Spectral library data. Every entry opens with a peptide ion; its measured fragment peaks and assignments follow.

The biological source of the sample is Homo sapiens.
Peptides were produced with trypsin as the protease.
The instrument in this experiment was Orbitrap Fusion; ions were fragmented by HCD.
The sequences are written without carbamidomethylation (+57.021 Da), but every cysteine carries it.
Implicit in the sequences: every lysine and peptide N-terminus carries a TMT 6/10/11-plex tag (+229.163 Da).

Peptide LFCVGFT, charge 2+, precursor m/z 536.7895
102.055 4 y1-H2O
110.071 2
116.016 7
120.065 15 y1
120.081 97 immonium F
133.043 8 immonium C(cam)
149.045 4
149.533 2
149.540 3
149.546 9
149.554 5
149.560 4
149.566 2
167.055 9
168.102 2
169.133 2
173.456 5
177.102 15 internal-GF-CO
205.097 4 internal-GF
223.064 2
230.170 8 tag ion
239.095 2
249.123 14 y2-H2O
267.134 11 y2
267.170 2
280.176 3
281.050 5
299.061 37
306.145 16 y3-H2O
315.258 4 a1
325.680 10
329.709 3
343.254 14 b1
344.976 4
359.028 5
376.276 4
381.218 2
415.037 10
433.299 2
462.328 2 a2
490.323 29 b2
504.335 3
507.350 12
527.783 2 prec-H2O++
542.350 2
559.344 18
565.308 3
622.359 14 a3
649.353 3
650.354 76 b3
658.414 4
660.429 3
664.378 2
721.428 14 a4
731.468 2
749.422 26 b4
761.430 4
762.449 3
778.448 3 a5
805.442 5
806.444 100 b5
860.509 5
925.517 8 a6
953.514 5 b6
Reliability: confident

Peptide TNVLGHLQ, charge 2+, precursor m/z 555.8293
110.071 61 immonium H
120.081 3
147.077 13 y1
167.093 10 internal-GH-CO
173.150 2
173.459 7
175.119 7
176.160 4
188.160 3
195.088 5 internal-GH
223.155 3 internal-HL-CO
230.170 42 tag ion
243.135 3 y2-NH3
248.181 8
251.150 6 internal-HL
260.161 13 y2
272.172 2
288.203 6
301.244 10
308.172 4 internal-LGH
329.239 12
331.218 3 b1
367.229 2
376.276 14
389.251 7
397.219 6 y3
412.253 40
419.205 2
426.251 43 b6++
430.287 2
445.261 6 b2
454.240 3 y4
458.282 10
468.795 5
482.793 9 b7++
491.801 3
516.335 8 a3
523.345 12
533.791 2
544.330 23 b3
546.829 6
547.323 5
559.329 4
587.324 13
629.421 3 a4
652.388 9
657.415 26 b4
674.440 3
713.433 4
714.436 100 b5
722.357 13
734.393 4
752.404 5
781.431 20
823.513 8
835.442 2
851.496 13 b6
880.501 11
934.515 5
936.506 2
937.522 3
951.537 31
952.537 68
957.549 2
Reliability: confident

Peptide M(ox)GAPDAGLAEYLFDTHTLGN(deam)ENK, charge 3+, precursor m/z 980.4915
110.071 30 immonium H
120.081 13 immonium F
136.076 25 immonium Y
173.454 36
173.464 19
175.119 24
201.087 19
230.170 81 tag ion
248.180 57
343.253 19
370.107 16
376.275 40 y1
417.239 21
441.143 18
479.748 13
490.320 18 y2
515.265 22
517.280 17
539.331 13
617.340 17
619.360 48 y3
702.394 24
734.387 17 y4
762.434 29
791.410 70 y5
813.423 34
833.472 43
845.408 24 b7
893.044 17
904.501 61 y6
906.447 21
916.180 100
944.530 22
953.157 16
953.819 19
959.152 40 prec-CH4SO+++
971.518 14
974.835 14
1005.545 51 y7
1009.201 13
1033.552 78
1035.012 15
1059.562 23
1062.578 28
1078.520 44
1094.571 20 b10-CH4SO
1108.549 28
1128.053 49
1133.562 39
1142.604 16 y8
1145.660 13
1146.647 29
1158.560 19 b10
1163.571 48
1164.594 16
1218.606 13
1220.106 30
1257.639 16 b11-CH4SO
1358.687 14 y10
1379.177 16
1397.751 14
1435.718 16
1505.753 14 y11
1632.829 14
Reliability: confident